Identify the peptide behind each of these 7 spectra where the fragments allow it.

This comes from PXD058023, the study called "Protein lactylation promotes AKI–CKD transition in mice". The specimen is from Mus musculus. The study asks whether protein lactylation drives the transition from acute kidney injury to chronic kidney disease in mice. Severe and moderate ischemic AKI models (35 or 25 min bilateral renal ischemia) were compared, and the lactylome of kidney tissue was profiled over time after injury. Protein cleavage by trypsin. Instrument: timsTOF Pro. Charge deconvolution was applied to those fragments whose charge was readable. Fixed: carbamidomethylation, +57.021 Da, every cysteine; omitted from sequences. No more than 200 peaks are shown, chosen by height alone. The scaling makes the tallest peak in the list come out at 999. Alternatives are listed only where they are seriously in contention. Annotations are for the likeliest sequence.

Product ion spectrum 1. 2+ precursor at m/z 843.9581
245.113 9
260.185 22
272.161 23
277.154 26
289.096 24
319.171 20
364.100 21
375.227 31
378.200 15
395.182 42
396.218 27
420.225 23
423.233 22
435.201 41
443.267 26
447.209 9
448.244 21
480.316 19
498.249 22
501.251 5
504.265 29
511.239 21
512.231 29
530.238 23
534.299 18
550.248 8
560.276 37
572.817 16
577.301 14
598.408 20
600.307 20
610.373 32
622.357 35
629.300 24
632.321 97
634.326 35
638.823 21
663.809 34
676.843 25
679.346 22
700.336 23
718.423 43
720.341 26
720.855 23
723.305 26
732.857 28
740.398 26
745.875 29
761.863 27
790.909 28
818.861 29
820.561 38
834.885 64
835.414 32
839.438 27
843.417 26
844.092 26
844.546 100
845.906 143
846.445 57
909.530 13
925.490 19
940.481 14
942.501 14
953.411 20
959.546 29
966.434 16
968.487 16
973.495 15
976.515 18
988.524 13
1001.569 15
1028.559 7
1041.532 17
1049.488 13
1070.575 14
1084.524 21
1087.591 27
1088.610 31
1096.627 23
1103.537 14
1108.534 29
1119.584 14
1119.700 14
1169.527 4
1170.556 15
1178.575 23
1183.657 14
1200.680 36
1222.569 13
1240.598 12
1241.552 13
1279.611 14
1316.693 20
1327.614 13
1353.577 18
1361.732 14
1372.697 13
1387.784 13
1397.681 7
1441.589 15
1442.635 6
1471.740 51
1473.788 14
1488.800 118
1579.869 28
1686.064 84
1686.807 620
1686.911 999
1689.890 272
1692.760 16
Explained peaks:
375.23: y3
504.27: y4
600.31: b5
632.32: y5
925.49: b7-NH3
942.50: b7
959.55: y7
1070.58: y8-NH3
1087.59: y8
1183.66: b9
1200.68: y9
1471.74: y11-NH3
1488.80: y11
1686.91: parent
Hits: {"VVQCLQK(hib)LQEDLK": "40%"}
Measured neutral mass: 1685.902 Da

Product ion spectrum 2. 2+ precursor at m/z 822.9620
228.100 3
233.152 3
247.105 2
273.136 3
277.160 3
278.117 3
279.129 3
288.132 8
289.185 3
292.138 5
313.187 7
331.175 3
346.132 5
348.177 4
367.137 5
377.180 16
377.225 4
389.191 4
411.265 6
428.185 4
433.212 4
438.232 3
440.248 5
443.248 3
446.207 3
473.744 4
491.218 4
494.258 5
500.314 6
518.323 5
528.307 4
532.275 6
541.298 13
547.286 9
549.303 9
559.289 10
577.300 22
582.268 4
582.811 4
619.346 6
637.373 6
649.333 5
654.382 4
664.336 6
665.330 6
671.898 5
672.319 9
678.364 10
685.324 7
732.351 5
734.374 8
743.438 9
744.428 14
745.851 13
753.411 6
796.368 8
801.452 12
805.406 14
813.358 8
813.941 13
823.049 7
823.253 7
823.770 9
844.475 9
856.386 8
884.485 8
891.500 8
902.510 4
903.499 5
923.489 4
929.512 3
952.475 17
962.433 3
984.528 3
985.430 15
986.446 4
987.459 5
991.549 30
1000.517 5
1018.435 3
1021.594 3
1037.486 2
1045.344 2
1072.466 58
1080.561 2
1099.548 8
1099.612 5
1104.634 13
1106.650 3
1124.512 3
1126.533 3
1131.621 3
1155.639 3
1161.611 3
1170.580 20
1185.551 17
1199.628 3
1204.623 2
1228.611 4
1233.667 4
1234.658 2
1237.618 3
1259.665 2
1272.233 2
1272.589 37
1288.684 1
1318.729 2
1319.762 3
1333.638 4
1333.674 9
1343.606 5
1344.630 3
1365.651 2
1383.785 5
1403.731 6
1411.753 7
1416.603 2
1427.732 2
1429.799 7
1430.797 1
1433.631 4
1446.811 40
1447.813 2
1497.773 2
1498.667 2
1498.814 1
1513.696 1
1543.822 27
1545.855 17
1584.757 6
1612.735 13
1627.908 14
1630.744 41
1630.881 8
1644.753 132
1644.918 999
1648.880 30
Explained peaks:
541.30: b4
654.38: b5
743.44: y7
801.45: b6
844.48: y8
884.49: b7-H2O
902.51: b7
991.55: y9
1104.63: y10
1429.80: y12-NH3
1430.80: y12-NH3 iso1
1446.81: y12
1447.81: y12 iso1
1498.81: b13
1644.92: parent
Hits: {"TPQK(hib)IFTPSAEIVK": "35%"}
Measured neutral mass: 1643.909 Da

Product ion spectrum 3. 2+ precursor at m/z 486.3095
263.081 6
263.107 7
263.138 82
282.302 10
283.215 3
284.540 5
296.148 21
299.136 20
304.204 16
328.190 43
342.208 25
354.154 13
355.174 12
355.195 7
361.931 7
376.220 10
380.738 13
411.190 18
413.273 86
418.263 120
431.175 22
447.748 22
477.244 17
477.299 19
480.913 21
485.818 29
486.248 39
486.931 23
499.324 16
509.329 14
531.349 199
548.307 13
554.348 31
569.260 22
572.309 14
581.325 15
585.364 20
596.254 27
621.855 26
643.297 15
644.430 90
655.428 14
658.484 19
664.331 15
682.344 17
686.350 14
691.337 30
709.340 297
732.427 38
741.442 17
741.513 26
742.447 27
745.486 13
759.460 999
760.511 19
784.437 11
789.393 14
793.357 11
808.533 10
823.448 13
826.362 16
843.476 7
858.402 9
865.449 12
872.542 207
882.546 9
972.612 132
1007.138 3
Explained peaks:
328.19: b3
418.26: y3
477.30: parent-H2O^2
531.35: y4
554.35: b5
644.43: y5
741.44: y6-H2O
759.46: y6
872.54: y7
Hits: {"VLDILGK(hib)K": "70%", "VLDILGKK(hib)": "20%"}
The fragments leave the site open.
From protein: Nicotinamide phosphoribosyltransferase (Nampt, Q99KQ4)
Measured neutral mass: 970.604 Da

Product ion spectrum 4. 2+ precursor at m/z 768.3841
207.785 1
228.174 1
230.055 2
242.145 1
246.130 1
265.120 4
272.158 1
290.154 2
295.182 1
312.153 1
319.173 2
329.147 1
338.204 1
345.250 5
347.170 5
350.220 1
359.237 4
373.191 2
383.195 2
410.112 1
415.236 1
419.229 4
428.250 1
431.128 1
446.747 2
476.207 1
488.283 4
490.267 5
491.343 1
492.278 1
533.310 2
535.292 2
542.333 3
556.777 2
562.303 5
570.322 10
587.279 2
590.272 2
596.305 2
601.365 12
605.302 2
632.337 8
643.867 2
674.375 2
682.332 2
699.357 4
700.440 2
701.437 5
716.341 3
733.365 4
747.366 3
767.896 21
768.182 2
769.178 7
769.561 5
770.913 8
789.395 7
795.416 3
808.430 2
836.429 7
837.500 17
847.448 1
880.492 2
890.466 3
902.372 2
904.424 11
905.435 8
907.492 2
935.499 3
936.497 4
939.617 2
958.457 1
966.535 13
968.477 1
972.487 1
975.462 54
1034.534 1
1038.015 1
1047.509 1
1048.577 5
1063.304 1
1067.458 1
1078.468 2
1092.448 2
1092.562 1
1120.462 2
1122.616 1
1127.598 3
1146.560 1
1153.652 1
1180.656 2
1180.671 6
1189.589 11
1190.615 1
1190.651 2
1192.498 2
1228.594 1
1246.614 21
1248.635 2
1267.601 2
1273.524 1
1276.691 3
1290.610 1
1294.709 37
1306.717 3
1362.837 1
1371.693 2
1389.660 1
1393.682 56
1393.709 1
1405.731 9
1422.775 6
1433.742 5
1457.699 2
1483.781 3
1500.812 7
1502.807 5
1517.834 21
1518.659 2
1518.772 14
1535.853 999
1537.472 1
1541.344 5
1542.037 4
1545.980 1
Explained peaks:
319.17: a4
345.25: y3
347.17: b4
632.34: b6
674.38: y6
747.37: b7
789.40: y7
904.42: y8
905.44: y8 iso1
975.46: y9
1092.45: b10
1189.59: y10
1228.59: y11-H2O
1246.61: y11
1389.66: b13
1393.68: y12
Hits: {"AAFGK(hib)ADDDDVVVK": "40%"}
Measured neutral mass: 1534.754 Da

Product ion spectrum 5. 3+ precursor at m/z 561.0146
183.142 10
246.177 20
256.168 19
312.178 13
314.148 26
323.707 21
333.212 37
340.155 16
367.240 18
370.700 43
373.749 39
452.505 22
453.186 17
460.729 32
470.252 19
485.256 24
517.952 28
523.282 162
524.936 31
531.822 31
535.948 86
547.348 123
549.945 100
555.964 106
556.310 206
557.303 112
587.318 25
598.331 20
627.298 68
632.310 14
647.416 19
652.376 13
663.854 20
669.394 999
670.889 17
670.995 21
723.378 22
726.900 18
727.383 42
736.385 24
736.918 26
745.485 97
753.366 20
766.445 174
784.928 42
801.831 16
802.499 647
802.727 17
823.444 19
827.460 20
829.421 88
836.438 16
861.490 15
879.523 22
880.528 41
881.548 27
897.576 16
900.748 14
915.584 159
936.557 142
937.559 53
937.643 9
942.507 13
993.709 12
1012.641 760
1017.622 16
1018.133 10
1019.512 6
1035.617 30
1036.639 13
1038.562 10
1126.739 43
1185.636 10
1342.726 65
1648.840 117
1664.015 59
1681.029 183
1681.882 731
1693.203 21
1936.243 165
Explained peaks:
246.18: y2
323.71: y5^2
333.21: y3
547.35: y4
556.31: b6
652.38: b7-NH3
669.39: b7
745.49: y6
766.45: b8
802.50: y7
879.52: b9
897.58: y8-H2O
915.58: y8
936.56: b10
937.56: b10 iso1
1012.64: y9
1017.62: b11-H2O
1035.62: b11
1681.03: parent
Hits: {"KADGALLPIGVVK(hib)SVK": "90%"}
Matched intensity: 56%
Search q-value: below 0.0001
From protein: Intercellular adhesion molecule 1 (Icam1, P13597)
Measured neutral mass: 1680.022 Da

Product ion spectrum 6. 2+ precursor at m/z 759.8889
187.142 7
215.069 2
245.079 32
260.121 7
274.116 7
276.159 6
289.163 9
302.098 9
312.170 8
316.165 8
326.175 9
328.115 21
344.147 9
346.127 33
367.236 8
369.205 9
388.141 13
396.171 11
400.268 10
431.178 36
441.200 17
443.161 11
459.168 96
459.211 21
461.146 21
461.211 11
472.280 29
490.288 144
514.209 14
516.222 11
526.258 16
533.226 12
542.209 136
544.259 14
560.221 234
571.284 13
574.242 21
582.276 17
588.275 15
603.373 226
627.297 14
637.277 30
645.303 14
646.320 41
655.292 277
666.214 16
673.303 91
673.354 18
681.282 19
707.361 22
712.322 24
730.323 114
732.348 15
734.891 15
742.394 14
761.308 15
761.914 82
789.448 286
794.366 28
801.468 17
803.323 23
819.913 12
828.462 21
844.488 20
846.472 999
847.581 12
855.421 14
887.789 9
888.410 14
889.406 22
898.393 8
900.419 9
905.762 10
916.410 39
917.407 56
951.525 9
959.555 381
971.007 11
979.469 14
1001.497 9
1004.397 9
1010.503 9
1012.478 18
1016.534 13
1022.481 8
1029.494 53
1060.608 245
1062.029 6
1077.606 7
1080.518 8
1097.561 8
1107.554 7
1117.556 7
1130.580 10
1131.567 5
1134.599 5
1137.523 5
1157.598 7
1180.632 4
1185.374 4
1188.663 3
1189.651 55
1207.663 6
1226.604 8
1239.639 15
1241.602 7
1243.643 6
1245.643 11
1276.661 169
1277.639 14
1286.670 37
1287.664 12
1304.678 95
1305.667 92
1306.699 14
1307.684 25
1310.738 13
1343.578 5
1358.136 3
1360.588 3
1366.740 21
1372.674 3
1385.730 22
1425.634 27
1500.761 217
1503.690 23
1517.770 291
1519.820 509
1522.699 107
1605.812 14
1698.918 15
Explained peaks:
245.08: DE internal
276.16: y2
328.12: DET-H2O internal
344.15: VDE internal
346.13: DET internal
431.18: a4
459.17: b4
459.21: DETI internal
472.28: y3-H2O
490.29: y3
542.21: b5-H2O
560.22: b5
603.37: y4
655.29: b6-H2O
673.30: b6
712.32: b7-H2O
730.32: b7
789.45: y5
828.46: y6-H2O
846.47: y6
888.41: a8
898.39: b8-H2O
916.41: b8
959.56: y7
1001.50: a9
1029.49: b9
1060.61: y8
1189.65: y9
1226.60: b10-NH3
1286.67: y10-H2O
1287.66: y10-H2O iso1
1304.68: y10
1372.67: b11
1385.73: y11-H2O
Hits: {"DVDETIGWIK(hib)EK": "90%"}
Matched intensity: 59%
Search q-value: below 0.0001
From protein: Spectrin alpha chain, non-erythrocytic 1 (Sptan1, P16546)
Measured neutral mass: 1517.763 Da

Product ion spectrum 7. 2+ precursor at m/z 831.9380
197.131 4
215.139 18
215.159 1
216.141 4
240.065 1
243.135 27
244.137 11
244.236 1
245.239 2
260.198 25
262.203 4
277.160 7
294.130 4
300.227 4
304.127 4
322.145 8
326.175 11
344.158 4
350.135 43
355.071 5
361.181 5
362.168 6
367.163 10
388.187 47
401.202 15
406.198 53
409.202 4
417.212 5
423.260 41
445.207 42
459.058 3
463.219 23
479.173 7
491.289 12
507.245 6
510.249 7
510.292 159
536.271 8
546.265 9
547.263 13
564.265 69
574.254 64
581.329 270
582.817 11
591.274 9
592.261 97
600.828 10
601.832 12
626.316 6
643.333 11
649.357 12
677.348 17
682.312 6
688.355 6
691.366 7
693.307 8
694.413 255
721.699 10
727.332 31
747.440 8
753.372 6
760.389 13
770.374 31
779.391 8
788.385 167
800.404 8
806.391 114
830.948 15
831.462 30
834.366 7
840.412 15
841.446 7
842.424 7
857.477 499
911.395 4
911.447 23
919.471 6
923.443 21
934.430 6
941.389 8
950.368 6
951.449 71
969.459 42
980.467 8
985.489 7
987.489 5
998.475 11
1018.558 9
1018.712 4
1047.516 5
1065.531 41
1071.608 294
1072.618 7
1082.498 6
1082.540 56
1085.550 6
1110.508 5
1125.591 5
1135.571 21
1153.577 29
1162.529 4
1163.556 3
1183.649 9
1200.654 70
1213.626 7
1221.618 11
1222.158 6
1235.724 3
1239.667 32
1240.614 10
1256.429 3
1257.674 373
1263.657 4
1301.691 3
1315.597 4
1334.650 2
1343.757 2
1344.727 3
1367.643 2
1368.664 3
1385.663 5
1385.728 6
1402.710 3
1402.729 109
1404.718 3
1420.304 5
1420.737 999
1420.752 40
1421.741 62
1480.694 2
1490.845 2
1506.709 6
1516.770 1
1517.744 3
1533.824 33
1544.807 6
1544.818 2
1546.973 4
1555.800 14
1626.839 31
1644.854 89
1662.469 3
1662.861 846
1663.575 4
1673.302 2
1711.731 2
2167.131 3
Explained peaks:
215.14: a2
216.14: a2 iso1
243.14: b2
244.14: b2 iso1
260.20: y2
350.14: YGE internal
388.19: b3-H2O
401.20: GEK(hib) internal
406.20: b3
423.26: y3
445.21: b4-H2O
463.22: b4
491.29: K(hib)YL internal
507.25: EK(hib)Y internal
510.29: y4
564.27: a5
574.25: b5-H2O
581.33: y5
592.26: b5
600.83: y9^2
694.41: y6
788.39: b6-H2O
806.39: b6
857.48: y7
951.45: b7-H2O
969.46: b7
1071.61: y8
1072.62: y8 iso1
1082.54: b8
1135.57: b9-H2O
1153.58: b9
1200.65: y9
1239.67: y10-H2O
1240.61: b10
1257.67: y10
1385.66: b11-H2O
1402.73: y11-H2O
1420.74: y11
1421.74: y11 iso1
1516.77: b12
1533.82: y12
1662.86: parent
Hits: {"EIYGEK(hib)YLASYLK": "90%"}
Matched intensity: 85%
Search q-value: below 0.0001
Measured neutral mass: 1661.861 Da